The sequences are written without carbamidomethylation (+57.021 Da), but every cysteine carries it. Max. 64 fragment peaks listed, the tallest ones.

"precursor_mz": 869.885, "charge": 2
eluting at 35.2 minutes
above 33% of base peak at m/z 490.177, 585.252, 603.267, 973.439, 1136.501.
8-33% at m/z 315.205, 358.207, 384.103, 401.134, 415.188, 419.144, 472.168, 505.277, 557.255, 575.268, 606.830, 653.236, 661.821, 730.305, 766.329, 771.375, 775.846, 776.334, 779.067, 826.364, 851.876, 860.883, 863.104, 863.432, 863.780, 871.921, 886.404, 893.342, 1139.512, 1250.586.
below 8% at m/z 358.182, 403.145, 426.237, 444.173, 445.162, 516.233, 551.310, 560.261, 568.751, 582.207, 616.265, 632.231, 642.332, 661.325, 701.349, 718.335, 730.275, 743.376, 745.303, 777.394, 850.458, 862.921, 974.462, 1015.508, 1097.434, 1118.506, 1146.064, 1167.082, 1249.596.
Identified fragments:
mz,ion
358.21,y3
505.28,y4
642.33,y5
771.38,y6
886.40,y7
973.44,y8
1136.50,y9
568.75,y9 2+
1249.60,y10
718.34,y12 2+
775.85,y13 2+
826.36,y14 2+
419.14,b4
490.18,b5
603.27,b6
766.33,b7
1097.43,b10
1118.51,y9-H2O
401.13,b4-H2O
472.17,b5-H2O
585.25,b6-H2O
575.27,a6
860.88,parent-H2O 2+
403.15,internal TDDA
Putative IDs: {"STDDAIYSDEHFNPK": "very high, 99%"}
Chemical formula: C75H107N19O29
Monoisotopic mass: 1737.7482 Da
Matched intensity: 65%
Backbone bonds with an ion: 12 of 14
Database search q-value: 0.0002
Stretches of unproven order: N13-K15

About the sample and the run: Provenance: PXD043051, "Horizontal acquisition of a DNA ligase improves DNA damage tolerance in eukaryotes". The material is from Adineta vaga. Sample conditions: material: whole animal soluble protein extract. The digesting enzyme was trypsin. Acquisition instrument: timsTOF Pro.